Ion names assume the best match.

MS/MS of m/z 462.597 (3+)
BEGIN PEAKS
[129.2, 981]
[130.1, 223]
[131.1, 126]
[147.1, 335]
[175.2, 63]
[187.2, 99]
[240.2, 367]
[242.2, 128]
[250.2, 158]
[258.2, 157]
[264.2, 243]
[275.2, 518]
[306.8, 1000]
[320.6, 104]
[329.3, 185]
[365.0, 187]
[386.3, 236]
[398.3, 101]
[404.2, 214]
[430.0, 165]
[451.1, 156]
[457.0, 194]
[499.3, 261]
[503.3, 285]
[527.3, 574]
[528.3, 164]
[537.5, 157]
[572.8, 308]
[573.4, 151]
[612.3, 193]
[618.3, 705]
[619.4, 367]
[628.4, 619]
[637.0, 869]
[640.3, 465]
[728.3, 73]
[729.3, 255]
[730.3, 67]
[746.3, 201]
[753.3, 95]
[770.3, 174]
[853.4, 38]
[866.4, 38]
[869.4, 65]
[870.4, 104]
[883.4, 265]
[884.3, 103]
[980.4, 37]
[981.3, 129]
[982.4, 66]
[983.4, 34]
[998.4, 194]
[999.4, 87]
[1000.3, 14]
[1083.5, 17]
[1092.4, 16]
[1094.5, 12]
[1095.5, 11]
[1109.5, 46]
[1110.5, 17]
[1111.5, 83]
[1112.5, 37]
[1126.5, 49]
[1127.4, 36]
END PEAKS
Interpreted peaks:
| m/z | ion |
|---|---|
| 147.1 | y1 |
| 275.2 | y2 |
| 404.2 | y3 |
| 503.3 | y4 |
| 618.3 | y5 |
| 746.3 | y6 |
| 572.8 | y9^2 |
| 637.0 | y10^2 |
| 242.2 | b2 |
| 398.3 | b3 |
| 527.3 | b4 |
| 264.2 | b4^2 |
| 640.3 | b5 |
| 320.6 | b5^2 |
| 883.4 | b7 |
| 1111.5 | b9 |
| 129.2 | y1-18 |
| 258.2 | y2-17 |
| 386.3 | y3-18 |
| 728.3 | y6-18 |
| 729.3 | y6-17 |
| 866.4 | b7-17 |
| 499.3 | a4 |
| 528.3 | b4 M+1 |
| 619.4 | y5 M+1 |
| 730.3 | y6-17 M+1 |
| 884.3 | b7 M+1 |
| 1112.5 | b9 M+1 |
Proposed sequence: LQREIQDVEKK (99%)
Modified residues: none
Formula: C59H104N18O20
Monoisotopic mass: 1384.7674 Da
Bond coverage: 10 of 10
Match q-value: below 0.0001
Measured neutral mass: 1384.769 Da
Stretches of unproven order: none

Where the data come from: Enzymatic digestion was performed using trypsin. Acquisition: HCD on Orbitrap Fusion. Fragment m/z values are accurate only to about 0.5.